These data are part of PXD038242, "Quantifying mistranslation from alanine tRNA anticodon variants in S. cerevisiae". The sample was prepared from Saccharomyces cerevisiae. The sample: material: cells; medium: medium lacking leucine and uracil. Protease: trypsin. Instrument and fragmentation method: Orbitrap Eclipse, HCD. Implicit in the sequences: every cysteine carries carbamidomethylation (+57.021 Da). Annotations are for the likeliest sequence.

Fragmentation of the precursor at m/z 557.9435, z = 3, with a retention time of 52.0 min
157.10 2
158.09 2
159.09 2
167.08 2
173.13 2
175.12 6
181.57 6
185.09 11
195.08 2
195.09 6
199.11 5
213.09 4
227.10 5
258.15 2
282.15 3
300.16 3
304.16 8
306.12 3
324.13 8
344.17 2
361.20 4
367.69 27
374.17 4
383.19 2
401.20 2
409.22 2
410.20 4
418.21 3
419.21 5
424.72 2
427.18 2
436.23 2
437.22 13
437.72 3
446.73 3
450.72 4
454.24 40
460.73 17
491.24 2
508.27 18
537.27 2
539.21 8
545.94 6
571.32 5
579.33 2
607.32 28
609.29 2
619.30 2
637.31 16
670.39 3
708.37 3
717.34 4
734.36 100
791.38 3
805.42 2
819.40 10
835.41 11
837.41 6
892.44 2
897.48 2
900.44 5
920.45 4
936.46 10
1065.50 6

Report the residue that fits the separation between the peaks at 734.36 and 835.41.
The interval measures 101.05 and matches threonine (T), residue mass 101.05.

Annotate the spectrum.
y1: 175.12
y2: 361.20
y3: 508.27
y4: 637.31
y5: 734.36
y5 2+: 367.69
y6: 835.41
y6 2+: 418.21
y7: 936.46
y8: 1065.50
b2: 195.09
b3: 324.13
b4: 437.22
b5: 607.32
b5 2+: 304.16
b7: 837.41
b7 2+: 419.21
y1-NH3: 158.09
y2-NH3: 344.17
y3-NH3: 491.24
y4-H2O: 619.30
y5-NH3: 717.34
b3-H2O: 306.12
b7-H2O: 819.40
b7-H2O 2+: 410.20
b8-H2O: 920.45
b8-H2O 2+: 460.73
a4: 409.22
a5: 579.33
internal TP: 199.11
internal PE: 227.10
internal K[Acetyl]E-H2O: 282.15
internal K[Acetyl]E: 300.16
internal PEF: 374.17
immonium W: 159.09

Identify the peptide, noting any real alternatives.
HGELK[Acetyl]ETTPEFWR
Certainty: 99%

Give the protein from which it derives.
Sideroflexin FSF1 (FSF1, Q12029), residues 56 to 68.

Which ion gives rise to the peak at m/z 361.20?
mz=361.20; ion=y2; description=the last 2 residues (WR), charge 1+